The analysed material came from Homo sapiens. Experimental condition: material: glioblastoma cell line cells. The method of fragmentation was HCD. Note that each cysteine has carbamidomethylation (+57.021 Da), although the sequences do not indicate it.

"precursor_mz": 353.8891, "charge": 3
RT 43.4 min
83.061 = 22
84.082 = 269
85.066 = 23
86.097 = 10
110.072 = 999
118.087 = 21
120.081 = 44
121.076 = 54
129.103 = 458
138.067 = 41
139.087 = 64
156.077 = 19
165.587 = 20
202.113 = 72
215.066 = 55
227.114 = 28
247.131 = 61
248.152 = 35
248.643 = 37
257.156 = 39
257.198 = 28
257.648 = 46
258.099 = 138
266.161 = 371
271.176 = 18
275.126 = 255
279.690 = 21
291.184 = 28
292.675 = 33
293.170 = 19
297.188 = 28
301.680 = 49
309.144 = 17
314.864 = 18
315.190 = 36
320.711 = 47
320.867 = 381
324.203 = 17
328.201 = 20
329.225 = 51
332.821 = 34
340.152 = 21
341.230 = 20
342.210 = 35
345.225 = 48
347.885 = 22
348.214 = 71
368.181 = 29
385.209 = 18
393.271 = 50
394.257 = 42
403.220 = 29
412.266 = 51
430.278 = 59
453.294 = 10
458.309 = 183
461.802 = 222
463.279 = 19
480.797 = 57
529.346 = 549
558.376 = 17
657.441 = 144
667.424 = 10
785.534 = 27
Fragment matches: 118.087 is y1 +V | 345.225 is y3 +RA | 458.309 is y4 +L | 529.346 is y5 +A | 657.441 is y6 +K | 329.225 is y6²⁺ | 785.534 is y7 +K | 393.271 is y7²⁺ | 461.802 is y8²⁺ +H | 275.126 is b2 +HH | 138.067 is b2²⁺ | 403.220 is b3 +K | 202.113 is b3²⁺ | 266.161 is b4²⁺ +K | 301.680 is b5²⁺ +A | 328.201 is y3-NH3 | 320.711 is y6-NH3²⁺ | 385.209 is b3-H2O | 257.156 is b4-H2O²⁺ | 257.648 is b4-NH3²⁺ | 292.675 is b5-H2O²⁺ | 293.170 is b5-NH3²⁺ | 463.279 is b8-NH3²⁺ | 247.131 is a2 | 347.885 is prec-H2O³⁺ | 348.214 is prec-NH3³⁺ | 257.198 is KK internal | 341.230 is ALR internal | 394.257 is HKK internal | 412.266 is ALRA internal | 84.082 is imm K-NH3 | 86.097 is imm L/I | 110.072 is imm H
Sequences that fit: {"HHKKALRAV": "99%"}
Molecular formula: C47H82N18O10; Mass error: -0.6 ppm; Protein match: Ribosome biogenesis protein BOP1 (BOP1, Q14137); Protein positions: 661-669; Precursor neutral mass: 1058.645 Da